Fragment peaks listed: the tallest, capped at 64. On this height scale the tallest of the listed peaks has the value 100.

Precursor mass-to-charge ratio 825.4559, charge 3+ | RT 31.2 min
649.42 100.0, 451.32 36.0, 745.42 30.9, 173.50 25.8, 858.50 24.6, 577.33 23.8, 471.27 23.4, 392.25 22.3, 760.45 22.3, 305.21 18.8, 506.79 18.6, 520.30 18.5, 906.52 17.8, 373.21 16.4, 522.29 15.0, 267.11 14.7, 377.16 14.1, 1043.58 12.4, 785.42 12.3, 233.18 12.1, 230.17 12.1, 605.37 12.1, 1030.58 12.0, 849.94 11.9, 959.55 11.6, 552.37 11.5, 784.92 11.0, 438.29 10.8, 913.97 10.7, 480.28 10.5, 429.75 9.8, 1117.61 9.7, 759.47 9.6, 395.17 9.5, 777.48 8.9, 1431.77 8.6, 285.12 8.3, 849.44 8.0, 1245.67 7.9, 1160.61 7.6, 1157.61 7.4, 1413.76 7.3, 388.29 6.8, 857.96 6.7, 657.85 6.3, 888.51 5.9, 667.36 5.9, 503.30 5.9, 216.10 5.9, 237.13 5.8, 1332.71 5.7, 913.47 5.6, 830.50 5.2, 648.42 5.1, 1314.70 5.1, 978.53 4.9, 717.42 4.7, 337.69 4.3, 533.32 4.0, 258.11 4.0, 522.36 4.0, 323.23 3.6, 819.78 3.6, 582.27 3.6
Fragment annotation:
216.10	internal-SQ
237.13	internal-VH
258.11	internal-EQ
267.11	internal-HE
305.21	intact tag
377.16	internal-HEQ-H2O
392.25	b1
395.17	internal-HEQ
451.32	y1
520.30	b2
522.29	y6²⁺
552.37	y2
577.33	b3
649.42	y3
717.42	a5
745.42	b5
759.47	y4-H2O
760.45	y4-NH3
777.48	y4
784.92	b13²⁺
785.42	b13²⁺ M+1
819.78	precursor-NH3³⁺
830.50	a6
849.44	b14²⁺
849.94	b14²⁺ M+1
858.50	b6
888.51	y5-H2O
906.52	y5
913.47	b15²⁺
913.97	b15²⁺ M+1
959.55	b7
1030.58	b8
1043.58	y6
1117.61	b9
1245.67	b10
1314.70	b11-H2O
1332.71	b11
1413.76	b12-H2O
1431.77	b12
Matches:
  (tmtpro)-SQGPALTASQSVHEQPTK(tmtpro) (high, 99%)
Modified residues: a TMTpro tag on the N-terminus and a TMTpro tag on K18 | Monoisotopic mass: 2473.3422 Da | Error: +1.5 ppm | Species: Rattus norvegicus | Precursor neutral mass: 2473.346 Da | Residues whose order the peaks leave open: P4-A5

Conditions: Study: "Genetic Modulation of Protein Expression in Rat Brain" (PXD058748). Sample origin: Rattus norvegicus. Sample details: material: whole brain. The peptides come from proteins digested with trypsin. Fragmentation by HCD; spectra measured on Orbitrap Fusion.